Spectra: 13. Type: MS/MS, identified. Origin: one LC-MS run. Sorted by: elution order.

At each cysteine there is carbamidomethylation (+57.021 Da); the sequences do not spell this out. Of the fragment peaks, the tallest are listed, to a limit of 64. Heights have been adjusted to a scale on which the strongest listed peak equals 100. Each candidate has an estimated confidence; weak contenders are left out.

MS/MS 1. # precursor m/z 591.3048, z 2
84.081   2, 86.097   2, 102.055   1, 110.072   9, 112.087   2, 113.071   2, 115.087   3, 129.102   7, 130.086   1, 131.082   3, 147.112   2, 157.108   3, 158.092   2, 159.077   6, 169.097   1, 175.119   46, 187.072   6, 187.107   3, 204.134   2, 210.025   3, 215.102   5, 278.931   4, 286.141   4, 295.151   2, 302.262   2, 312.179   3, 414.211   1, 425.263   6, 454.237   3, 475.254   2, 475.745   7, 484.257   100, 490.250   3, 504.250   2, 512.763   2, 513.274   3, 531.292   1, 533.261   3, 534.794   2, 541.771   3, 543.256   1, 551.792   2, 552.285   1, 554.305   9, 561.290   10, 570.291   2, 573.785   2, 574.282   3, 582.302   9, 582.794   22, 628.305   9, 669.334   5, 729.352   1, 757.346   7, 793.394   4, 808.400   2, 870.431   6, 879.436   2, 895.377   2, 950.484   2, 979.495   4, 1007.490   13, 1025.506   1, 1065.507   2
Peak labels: y1 (175.119) | y2 (312.179) | y3 (425.263) | y4 (554.305) | y5 (669.334) | y8^2 (484.257) | y9^2 (541.771) | b2 (215.102) | b3 (286.141) | b5 (513.274) | b6 (628.305) | b7 (757.346) | b8 (870.431) | b9 (1007.490) | b9^2 (504.250) | y1-H2O (157.108) | y1-NH3 (158.092) | y2-NH3 (295.151) | y6-NH3 (808.400) | y7-NH3 (879.436) | y8-NH3 (950.484) | y8-H2O^2 (475.254) | y8-NH3^2 (475.745) | y9-NH3 (1065.507) | y9-NH3^2 (533.261) | a2 (187.107) | a7 (729.352) | a9 (979.495) | parent-H2O^2 (582.302) | parent-NH3^2 (582.794) | internal DA-CO (159.077) | internal DA (187.072) | internal DAAR (414.211) | imm L/I (86.097) | imm E (102.055) | imm H (110.072) | imm R-NH3 (112.087)
Best hit: VDAARDELHR 99%

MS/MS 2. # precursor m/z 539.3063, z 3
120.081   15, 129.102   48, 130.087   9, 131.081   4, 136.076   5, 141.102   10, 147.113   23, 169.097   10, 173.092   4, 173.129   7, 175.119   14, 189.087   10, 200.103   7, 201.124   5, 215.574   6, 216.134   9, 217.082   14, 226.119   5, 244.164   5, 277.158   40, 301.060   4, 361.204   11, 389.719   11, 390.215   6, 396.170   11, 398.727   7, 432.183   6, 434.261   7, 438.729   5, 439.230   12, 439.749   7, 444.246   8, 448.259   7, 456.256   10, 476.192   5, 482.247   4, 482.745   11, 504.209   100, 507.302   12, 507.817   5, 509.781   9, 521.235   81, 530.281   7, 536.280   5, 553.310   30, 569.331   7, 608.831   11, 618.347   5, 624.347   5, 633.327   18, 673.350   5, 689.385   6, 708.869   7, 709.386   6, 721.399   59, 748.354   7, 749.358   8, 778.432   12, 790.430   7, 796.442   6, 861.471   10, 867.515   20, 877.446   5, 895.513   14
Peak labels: y1 (175.119) | y4 (456.256) | y5 (553.310) | y5^2 (277.158) | y6 (624.347) | y7 (721.399) | y7^2 (361.204) | b9 (796.442) | b9^2 (398.727) | b10 (895.513) | b10^2 (448.259) | y4-NH3 (439.230) | y5-NH3 (536.280) | y14-H2O^2 (608.831) | b9-H2O (778.432) | b9-H2O^2 (389.719) | b9-NH3^2 (390.215) | b10-NH3^2 (439.749) | a10 (867.515) | internal AGA (200.103) | internal PGA (226.119)
Best hit: KRPGAGAASVPAPPPSR 90%
Probably co-isolated: SEATAAVETAK (2+), giving y1 (147.113) | b2 (217.082) | y6 (618.347) | y7 (689.385) | y8 (790.430) | y9 (861.471)

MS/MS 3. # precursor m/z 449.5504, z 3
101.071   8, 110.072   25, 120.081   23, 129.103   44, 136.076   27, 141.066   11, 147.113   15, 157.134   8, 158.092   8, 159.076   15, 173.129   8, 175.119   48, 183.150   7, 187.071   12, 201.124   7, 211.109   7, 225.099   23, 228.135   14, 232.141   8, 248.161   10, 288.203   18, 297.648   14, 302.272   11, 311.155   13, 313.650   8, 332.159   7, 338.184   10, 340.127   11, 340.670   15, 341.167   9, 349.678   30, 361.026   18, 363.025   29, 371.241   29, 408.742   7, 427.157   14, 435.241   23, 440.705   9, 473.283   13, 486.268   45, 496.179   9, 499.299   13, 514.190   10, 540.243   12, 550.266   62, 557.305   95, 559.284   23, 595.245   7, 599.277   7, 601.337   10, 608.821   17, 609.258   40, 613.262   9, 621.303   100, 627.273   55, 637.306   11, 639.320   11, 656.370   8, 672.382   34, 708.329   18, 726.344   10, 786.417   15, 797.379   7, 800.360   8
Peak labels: y1 (175.119) | y2 (288.203) | y3 (435.241) | y4 (550.266) | y5 (621.303) | y5^2 (311.155) | b2 (201.124) | b3 (338.184) | b5 (540.243) | b6 (627.273) | b7 (726.344) | b8 (797.379) | y1-NH3 (158.092) | y3-CH4SO (371.241) | y4-CH4SO (486.268) | y5-CH4SO (557.305) | y6-CH4SO (656.370) | b6-H2O (609.258) | b7-H2O (708.329) | a2 (173.129) | a6 (599.277) | internal HSD (340.127) | internal SHSD (427.157) | imm H (110.072)
Best hit: ISHSDSVADM[Oxidation]IR 99%

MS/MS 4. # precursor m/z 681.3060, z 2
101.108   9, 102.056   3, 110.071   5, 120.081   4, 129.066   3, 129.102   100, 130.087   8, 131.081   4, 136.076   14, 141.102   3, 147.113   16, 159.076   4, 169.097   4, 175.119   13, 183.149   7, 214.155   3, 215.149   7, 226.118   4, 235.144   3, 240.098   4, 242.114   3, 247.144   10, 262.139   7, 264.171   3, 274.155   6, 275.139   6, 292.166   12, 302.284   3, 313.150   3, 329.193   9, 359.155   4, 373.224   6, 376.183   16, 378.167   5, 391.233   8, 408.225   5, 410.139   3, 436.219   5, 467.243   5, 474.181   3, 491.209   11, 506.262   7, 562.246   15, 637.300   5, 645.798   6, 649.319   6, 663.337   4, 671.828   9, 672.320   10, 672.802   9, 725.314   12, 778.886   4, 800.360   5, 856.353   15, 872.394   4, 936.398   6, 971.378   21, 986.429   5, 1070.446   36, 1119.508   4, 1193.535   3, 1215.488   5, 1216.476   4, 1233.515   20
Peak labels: y1 (147.113) | y2 (262.139) | y3 (376.183) | y4 (491.209) | y5 (562.246) | y6 (725.314) | y7 (856.353) | y8 (971.378) | y9 (1070.446) | y10 (1233.515) | b2 (292.166) | b3 (391.233) | b4 (506.262) | b5 (637.300) | b6 (800.360) | b8 (986.429) | b10 (1215.488) | y1-H2O (129.102) | y1-NH3 (130.087) | y3-NH3 (359.155) | y4-NH3 (474.181) | y10-NH3 (1216.476) | b2-H2O (274.155) | b2-NH3 (275.139) | b3-H2O (373.224) | a1 (101.108) | a2 (264.171) | internal YVD (378.167) | internal DMY (410.139) | imm Y (136.076)
Best hit: KYVDMYADNDK 99%

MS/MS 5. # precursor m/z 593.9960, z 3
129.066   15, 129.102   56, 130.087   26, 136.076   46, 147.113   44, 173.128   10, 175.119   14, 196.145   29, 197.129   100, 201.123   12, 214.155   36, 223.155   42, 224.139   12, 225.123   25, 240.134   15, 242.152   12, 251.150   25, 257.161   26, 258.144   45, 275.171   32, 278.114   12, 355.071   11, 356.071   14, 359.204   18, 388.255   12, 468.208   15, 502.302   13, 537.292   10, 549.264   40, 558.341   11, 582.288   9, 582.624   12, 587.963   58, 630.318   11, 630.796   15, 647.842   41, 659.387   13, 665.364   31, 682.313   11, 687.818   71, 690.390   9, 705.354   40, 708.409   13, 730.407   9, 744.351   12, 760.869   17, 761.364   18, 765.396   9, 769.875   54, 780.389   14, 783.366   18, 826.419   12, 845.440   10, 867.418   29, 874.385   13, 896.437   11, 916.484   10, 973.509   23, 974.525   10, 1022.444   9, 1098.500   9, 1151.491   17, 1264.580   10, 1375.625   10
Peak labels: y1 (175.119) | y3 (359.204) | y5 (558.341) | y6 (659.387) | y7 (730.407) | y8 (845.440) | y9 (916.484) | y10 (973.509) | y14^2 (665.364) | b2 (251.150) | b7 (708.409) | b7-H2O (690.390) | a2 (223.155)
Best hit: HISLLGSVGADATAKPSR 99%
Probably co-isolated: QLEDGRTLSDYNIQK (3+), giving y1 (147.113) | b2 (242.152) | y2 (275.171) | y3 (388.255) | y4 (502.302) | y6 (780.389) | y7 (867.418)

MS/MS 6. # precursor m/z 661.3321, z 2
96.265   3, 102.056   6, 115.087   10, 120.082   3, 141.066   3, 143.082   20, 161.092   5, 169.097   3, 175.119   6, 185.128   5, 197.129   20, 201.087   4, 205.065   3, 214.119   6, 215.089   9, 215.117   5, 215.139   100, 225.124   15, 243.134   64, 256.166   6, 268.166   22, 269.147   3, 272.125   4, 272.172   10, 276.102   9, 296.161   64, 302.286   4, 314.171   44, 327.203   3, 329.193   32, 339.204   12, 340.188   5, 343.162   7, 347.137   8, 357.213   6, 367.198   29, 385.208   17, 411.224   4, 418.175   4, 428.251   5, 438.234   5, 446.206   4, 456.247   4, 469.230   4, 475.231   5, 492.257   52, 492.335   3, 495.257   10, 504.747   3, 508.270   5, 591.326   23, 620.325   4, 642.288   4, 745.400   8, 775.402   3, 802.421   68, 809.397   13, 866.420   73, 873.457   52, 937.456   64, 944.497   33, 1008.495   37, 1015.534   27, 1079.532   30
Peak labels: y1 (175.119) | y2 (272.172) | y3 (329.193) | y4 (492.257) | y5 (591.326) | y7 (809.397) | y8 (866.420) | y9 (937.456) | y9^2 (469.230) | y10 (1008.495) | y10^2 (504.747) | y11 (1079.532) | b2 (243.134) | b3 (314.171) | b4 (385.208) | b5 (456.247) | y4-NH3 (475.231) | y7-CH4SO (745.400) | y8-CH4SO (802.421) | y9-CH4SO (873.457) | y10-CH4SO (944.497) | y11-CH4SO (1015.534) | b2-H2O (225.124) | b3-H2O (296.161) | b4-H2O (367.198) | b5-H2O (438.234) | b6-H2O (495.257) | b7-H2O (642.288) | a1 (102.056) | a2 (215.139) | a4 (357.213) | a5 (428.251) | internal AA-CO (115.087) | internal AA (143.082) | internal LA (185.128) | internal GM[Oxidation] (205.065) | internal AAA (214.119) | internal LAA (256.166) | internal AGM[Oxidation] (276.102) | internal LAAA (327.203) | internal AAGM[Oxidation] (347.137)
Best hit: ELAAAGM[Oxidation]AVYGPR 99%

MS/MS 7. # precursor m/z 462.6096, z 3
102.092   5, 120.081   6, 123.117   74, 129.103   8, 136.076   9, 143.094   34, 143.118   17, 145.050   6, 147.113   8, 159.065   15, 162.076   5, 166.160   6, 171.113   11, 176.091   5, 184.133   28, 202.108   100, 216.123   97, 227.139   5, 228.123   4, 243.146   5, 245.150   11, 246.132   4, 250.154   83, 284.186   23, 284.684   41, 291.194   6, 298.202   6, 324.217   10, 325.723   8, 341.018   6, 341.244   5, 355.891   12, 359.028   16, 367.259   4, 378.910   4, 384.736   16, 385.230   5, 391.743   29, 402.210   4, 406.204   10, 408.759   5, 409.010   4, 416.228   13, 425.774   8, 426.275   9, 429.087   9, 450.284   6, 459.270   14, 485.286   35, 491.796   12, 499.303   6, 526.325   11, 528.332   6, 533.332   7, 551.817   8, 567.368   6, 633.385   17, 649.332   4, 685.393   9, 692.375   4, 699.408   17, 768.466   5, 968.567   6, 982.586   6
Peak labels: y1 (147.113) | y10^2 (551.817) | b2 (171.113) | y1-H2O (129.103) | a2 (143.118) | imm F (120.081)
Best hit: AVLPNKVFEAAVK 90%

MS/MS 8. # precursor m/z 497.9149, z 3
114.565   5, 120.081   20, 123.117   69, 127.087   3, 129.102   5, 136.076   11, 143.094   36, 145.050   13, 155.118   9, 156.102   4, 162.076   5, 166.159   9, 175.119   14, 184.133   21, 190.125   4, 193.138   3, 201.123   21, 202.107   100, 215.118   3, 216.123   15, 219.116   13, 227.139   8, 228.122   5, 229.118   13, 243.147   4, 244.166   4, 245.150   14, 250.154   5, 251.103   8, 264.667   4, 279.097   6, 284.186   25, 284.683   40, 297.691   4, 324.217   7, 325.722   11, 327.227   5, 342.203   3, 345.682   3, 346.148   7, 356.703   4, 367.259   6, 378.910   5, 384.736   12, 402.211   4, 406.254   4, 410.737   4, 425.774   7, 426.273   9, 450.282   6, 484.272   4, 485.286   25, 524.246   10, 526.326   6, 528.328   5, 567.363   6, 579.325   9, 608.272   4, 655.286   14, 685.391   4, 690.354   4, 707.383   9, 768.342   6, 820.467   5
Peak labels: y1 (175.119) | y3 (450.282) | y4 (579.325) | y5 (707.383) | y6 (820.467) | y6^2 (410.737) | y7^2 (484.272) | y5-NH3 (690.354) | y5-NH3^2 (345.682) | b5-CH4SO (608.272) | a2 (219.116) | imm F (120.081) | imm Y (136.076)
Best hit: M[Oxidation]VDYFLQEFKR 90%

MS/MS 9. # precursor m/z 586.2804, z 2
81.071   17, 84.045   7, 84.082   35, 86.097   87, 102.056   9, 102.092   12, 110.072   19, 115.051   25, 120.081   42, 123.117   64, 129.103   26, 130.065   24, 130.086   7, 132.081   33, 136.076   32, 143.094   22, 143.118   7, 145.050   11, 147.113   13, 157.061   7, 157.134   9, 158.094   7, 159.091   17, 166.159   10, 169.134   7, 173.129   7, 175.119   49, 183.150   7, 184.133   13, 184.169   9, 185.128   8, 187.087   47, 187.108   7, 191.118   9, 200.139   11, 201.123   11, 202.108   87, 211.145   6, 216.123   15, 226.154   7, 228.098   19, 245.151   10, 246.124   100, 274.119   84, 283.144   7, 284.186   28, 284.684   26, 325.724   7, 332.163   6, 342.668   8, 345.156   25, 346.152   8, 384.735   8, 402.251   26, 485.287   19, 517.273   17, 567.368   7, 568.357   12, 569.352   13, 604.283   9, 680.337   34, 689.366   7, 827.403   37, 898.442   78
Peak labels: y1 (175.119) | y3 (402.251) | y4 (517.273) | y5 (680.337) | y6 (827.403) | y7 (898.442) | b2 (274.119) | b3 (345.156) | y1-NH3 (158.094) | a2 (246.124) | imm L/I (86.097) | imm F (120.081) | imm Y (136.076) | imm W (159.091)
Best hit: SWAFYDINR 99%

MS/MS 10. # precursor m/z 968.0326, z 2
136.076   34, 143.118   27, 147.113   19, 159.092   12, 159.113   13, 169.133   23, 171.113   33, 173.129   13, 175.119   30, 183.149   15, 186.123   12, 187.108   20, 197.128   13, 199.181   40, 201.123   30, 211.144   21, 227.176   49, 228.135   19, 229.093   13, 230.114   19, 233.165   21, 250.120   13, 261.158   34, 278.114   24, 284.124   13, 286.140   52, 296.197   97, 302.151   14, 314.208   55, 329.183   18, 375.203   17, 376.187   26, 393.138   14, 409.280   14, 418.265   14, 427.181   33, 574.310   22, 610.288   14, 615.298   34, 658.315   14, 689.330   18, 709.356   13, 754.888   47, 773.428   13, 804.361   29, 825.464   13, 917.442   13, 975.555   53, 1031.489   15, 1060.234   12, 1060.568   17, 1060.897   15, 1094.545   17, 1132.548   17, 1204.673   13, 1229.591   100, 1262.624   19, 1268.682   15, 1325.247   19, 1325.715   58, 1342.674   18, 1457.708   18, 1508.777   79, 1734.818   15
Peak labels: y1 (147.113) | y2 (261.158) | y9 (1094.545) | y13 (1508.777) | y13^2 (754.888) | b2 (227.176) | b3 (314.208) | b3-H2O (296.197) | b4-H2O (409.280) | a2 (199.181) | internal PGF (302.151) | internal NTI (329.183) | internal DYN (393.138) | internal PGFIQD (658.315) | imm Y (136.076)
Best hit: IISIPGFIQDYNTIVNK 90%
Probably co-isolated: GLDINNVTQVINYDLPTNIDDYVHR (3+), giving b2 (171.113) | y1 (175.119) | b3 (286.140) | y4 (574.310) | y6 (804.361) | y7 (917.442) | y8 (1031.489) | y10 (1229.591) | y11 (1342.674) | y12 (1457.708) | y14 (1734.818)

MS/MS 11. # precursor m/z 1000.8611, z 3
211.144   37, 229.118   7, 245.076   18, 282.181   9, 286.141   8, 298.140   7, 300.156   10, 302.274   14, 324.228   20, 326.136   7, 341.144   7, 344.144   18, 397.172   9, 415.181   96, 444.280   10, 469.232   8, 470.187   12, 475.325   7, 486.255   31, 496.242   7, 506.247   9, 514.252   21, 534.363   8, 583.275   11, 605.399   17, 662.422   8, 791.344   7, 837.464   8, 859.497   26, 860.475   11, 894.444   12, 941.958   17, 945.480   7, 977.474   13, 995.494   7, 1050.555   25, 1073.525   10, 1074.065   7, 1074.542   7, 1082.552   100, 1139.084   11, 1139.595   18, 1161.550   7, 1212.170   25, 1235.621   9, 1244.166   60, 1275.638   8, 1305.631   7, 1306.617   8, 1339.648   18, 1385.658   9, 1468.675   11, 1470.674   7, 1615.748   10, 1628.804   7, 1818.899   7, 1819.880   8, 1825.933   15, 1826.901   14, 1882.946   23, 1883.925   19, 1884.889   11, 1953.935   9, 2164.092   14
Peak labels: y4 (475.325) | y8 (859.497) | y12 (1339.648) | y13 (1468.675) | y14 (1615.748) | y16 (1825.933) | y17 (1882.946) | y17^2 (941.958) | y18 (1953.935) | y18^2 (977.474) | y20 (2164.092) | y20^2 (1082.552) | y21^2 (1139.084) | y23^2 (1244.166) | b3 (300.156) | b4 (415.181) | b5 (514.252) | b8 (837.464) | y18-CH4SO^2 (945.480) | y20-CH4SO^2 (1050.555) | b4-H2O (397.172) | b5-H2O (496.242) | a5 (486.255) | internal PL (211.144) | internal VE (229.118) | internal ED (245.076) | internal PLA (282.181) | internal GEV (286.141) | internal PLL (324.228) | internal VED-H2O (326.136) | internal VED (344.144) | internal PLLPL (534.363) | internal PLLPLA (605.399) | y21^2 13C (1139.595)
Best hit: AVEDVPLLPLAGPLFEGM[Oxidation]EFPTGEVTKK 90%

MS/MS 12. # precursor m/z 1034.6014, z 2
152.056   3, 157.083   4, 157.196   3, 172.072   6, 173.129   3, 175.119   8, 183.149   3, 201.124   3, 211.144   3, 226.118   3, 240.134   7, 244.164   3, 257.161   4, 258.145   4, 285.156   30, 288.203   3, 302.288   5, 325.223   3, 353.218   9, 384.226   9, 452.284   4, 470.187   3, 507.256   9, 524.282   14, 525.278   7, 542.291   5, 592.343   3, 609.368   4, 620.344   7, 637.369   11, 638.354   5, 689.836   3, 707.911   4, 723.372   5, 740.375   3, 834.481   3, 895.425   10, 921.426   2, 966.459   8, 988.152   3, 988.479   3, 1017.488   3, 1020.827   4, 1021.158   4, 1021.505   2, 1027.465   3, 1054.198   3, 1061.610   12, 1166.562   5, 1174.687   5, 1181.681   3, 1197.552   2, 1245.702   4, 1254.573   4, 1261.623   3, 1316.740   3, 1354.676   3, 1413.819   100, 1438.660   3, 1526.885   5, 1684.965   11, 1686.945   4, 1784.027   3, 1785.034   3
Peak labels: y1 (175.119) | y2 (288.203) | y7 (834.481) | y10 (1061.610) | y11 (1174.687) | y14 (1413.819) | y15 (1526.885) | y17 (1684.965) | y18 (1784.027) | b2 (172.072) | b3 (285.156) | b4 (384.226) | b6 (542.291) | b6-H2O (524.282) | b7-H2O (637.369) | b7-NH3 (638.354) | a3 (257.161) | internal IP-CO (183.149) | internal IP (211.144) | internal PAA (240.134) | internal VGT (258.145) | internal IPAA (353.218) | y18 13C (1785.034)
Best hit: NGLVGTIPAALGGLANVVYLR 99%

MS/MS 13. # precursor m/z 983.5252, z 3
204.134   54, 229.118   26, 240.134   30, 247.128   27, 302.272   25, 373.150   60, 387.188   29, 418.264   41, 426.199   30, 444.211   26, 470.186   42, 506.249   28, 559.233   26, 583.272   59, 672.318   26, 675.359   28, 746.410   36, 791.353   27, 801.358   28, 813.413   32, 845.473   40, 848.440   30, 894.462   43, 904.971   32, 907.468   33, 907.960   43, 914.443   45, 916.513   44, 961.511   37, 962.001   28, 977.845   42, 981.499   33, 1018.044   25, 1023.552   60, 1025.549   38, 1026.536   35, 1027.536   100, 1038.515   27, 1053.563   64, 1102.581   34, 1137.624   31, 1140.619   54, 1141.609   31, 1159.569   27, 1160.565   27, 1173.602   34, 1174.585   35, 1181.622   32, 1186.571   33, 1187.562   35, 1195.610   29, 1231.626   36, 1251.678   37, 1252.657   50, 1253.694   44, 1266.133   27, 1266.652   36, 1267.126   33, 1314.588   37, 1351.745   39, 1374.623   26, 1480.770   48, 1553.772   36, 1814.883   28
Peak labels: y2 (204.134) | y4 (418.264) | y7 (675.359) | y8 (746.410) | y9 (845.473) | y10 (916.513) | y11 (1053.563) | y12 (1181.622) | y16 (1553.772) | y18^2 (848.440) | y19^2 (904.971) | y20^2 (961.511) | y21^2 (1018.044) | b3 (387.188) | b4 (444.211) | b5 (559.233) | b6 (672.318) | b7 (801.358) | b8 (914.443) | b9 (1027.536) | b10 (1140.619) | b11 (1253.694) | b22^2 (1137.624) | b25^2 (1266.133) | b2-H2O (240.134) | b4-H2O (426.199) | parent-NH3^3 (977.845) | internal DL (229.118)
Best hit: KEEGDLELIILAAGSEVQHAVAAADTLGK 99%

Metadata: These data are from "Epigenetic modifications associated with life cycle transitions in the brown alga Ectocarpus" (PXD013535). The sample analysed here came from Ectocarpus siliculosus. Sample details: strain: Ec32; material: histones from isolated nuclei; extract: acid-extracted histones, SDS-PAGE gel band, protease digest. Digestion was done with trypsin. Instrument = Q Exactive HF-X; fragmentation = HCD.